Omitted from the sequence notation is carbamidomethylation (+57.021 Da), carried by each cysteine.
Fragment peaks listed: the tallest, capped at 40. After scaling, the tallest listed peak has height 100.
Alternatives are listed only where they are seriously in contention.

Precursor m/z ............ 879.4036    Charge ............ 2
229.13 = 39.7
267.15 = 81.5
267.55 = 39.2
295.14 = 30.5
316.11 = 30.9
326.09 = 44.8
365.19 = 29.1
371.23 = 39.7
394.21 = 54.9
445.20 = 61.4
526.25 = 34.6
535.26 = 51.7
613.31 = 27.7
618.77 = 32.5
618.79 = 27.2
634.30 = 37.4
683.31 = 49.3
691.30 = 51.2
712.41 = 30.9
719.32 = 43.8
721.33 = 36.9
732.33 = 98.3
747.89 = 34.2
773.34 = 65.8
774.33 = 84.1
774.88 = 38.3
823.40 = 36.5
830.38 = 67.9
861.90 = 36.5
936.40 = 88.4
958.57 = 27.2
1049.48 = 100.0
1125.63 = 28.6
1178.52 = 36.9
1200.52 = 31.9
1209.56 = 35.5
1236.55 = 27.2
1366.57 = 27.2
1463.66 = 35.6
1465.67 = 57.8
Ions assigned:
m/z 229.13: y2-NH3
m/z 267.15: a2
m/z 295.14: b2
m/z 394.21: b3
m/z 613.31: y5
m/z 691.30: b6-H2O
m/z 732.33: y12^2
m/z 773.34: y6
m/z 936.40: y7
m/z 1049.48: y8
m/z 1178.52: y9
m/z 1463.66: y12
Shortlist: {"FFVEGELYCETHAR": "very strong, 98%"}
Mods: only the fixed ones | Chemical formula: C79H112N20O24S | Bonds covered: 7 of 13 | Protein match: PDZ and LIM domain protein 3 (Pdlim3, O70209) | Position in protein: 285-298 | Taxon: Mus musculus | Neutral mass: 1756.793 Da | Termini: one end was not made by the enzyme

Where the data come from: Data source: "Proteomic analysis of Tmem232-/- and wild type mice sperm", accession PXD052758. Sample origin: Mus musculus. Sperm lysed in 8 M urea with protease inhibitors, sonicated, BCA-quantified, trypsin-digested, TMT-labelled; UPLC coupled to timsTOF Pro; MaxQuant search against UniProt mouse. Sample conditions: material: sperm from caudal epididymis; time: 8 weeks old; multiplexed genotypes: Tmem232 knockout and wild type. Enzymatic digestion was performed using trypsin. Data were collected on timsTOF Pro. The peak lists were processed by MaxQuant, which moves fragments of known charge to their 1+ m/z.